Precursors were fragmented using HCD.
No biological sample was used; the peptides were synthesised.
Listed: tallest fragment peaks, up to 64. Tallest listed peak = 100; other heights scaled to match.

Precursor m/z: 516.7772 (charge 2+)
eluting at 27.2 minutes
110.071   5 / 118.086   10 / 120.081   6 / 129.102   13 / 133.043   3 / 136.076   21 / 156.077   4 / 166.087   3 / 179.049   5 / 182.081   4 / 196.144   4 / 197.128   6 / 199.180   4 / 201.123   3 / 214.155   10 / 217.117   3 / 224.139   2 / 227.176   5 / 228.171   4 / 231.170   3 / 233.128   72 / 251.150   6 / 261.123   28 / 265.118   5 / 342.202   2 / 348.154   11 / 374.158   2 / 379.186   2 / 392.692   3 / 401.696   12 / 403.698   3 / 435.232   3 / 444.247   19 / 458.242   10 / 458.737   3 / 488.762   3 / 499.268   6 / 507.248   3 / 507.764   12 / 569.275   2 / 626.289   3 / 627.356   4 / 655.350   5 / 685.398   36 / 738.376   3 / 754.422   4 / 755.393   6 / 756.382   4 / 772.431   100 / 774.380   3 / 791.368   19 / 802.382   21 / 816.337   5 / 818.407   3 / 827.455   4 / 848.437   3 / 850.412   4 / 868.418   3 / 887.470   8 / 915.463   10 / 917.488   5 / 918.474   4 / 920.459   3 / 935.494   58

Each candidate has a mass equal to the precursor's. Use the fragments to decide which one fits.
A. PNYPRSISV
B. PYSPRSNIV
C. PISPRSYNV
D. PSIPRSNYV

Select B (PYSPRSNIV). Match counts for b and y ions: 4 for A, 11 for B, 4 for C and 4 for D.

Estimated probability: 99%
Peak assignments:
772.431,y7
233.128,a2
935.494,y8
685.398,y6
261.123,b2
802.382,b7
136.076,imm(Y)
401.696,b7²⁺
348.154,b3
915.463,b8
458.242,b8²⁺
118.086,y1
887.470,a8
917.488,y8-H2O
918.474,y8-NH3
754.422,y7-H2O
231.170,y2
392.692,b7-H2O²⁺